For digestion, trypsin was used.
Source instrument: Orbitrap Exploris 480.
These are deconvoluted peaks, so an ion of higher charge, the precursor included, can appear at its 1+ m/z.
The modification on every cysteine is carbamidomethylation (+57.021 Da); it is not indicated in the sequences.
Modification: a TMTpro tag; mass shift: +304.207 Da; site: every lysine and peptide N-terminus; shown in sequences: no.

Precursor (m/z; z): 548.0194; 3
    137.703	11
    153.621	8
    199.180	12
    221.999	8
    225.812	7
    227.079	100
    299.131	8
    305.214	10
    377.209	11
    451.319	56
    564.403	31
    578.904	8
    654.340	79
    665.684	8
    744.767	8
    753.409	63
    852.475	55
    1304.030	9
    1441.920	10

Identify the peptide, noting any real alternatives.
AYDVVLILK
Match confidence: 0.99

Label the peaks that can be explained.
305.214 -> intact tag, 451.319 -> y1, 564.403 -> y2, 654.340 -> b3, 753.409 -> b4, 852.475 -> b5

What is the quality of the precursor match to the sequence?
The theoretical value, m/z 548.0194, yields a relative error of +0.1 ppm.

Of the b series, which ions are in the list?
b3, b4 and b5.

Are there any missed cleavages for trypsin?
No.